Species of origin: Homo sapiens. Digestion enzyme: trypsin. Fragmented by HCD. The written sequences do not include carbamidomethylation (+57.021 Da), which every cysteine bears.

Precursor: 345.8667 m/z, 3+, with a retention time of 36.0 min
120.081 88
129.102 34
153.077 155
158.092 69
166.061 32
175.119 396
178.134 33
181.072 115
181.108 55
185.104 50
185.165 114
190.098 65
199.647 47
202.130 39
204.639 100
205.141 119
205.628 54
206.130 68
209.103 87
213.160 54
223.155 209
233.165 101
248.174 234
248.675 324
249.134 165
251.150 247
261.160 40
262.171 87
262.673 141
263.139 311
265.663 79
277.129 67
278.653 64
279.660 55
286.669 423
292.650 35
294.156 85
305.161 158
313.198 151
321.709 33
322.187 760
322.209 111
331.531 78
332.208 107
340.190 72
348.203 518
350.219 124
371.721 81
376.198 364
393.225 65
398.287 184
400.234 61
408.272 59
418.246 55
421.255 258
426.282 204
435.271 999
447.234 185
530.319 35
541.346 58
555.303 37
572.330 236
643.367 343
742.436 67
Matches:
* [Carbamyl]-HLVAHLFR | firm, 99%
Mods: carbamylation on the N-terminus | Chemical formula: C48H74N16O10 | Error: +0.9 ppm | Share of listed intensity explained: 55% | Organism: Homo sapiens | Observed mass: 1034.578 Da | Order taken from the database: none
Fragment ions: [(175.119, "y1"), (322.187, "y2"), (435.271, "y3"), (572.330, "y4"), (286.669, "y4++"), (643.367, "y5"), (742.436, "y6"), (371.721, "y6++"), (181.072, "b1"), (294.156, "b2"), (393.225, "b3"), (158.092, "y1-NH3"), (305.161, "y2-NH3"), (418.246, "y3-NH3"), (555.303, "y4-NH3"), (153.077, "a1"), (340.190, "precursor-NH3+++"), (181.108, "internal-AH-CO"), (185.165, "internal-LV-CO"), (209.103, "internal-AH"), (213.160, "internal-LV"), (223.155, "internal-HL-CO"), (233.165, "internal-LF-CO"), (251.150, "internal-HL"), (261.160, "internal-LF"), (421.255, "internal-LVAH"), (120.081, "Imm-F")]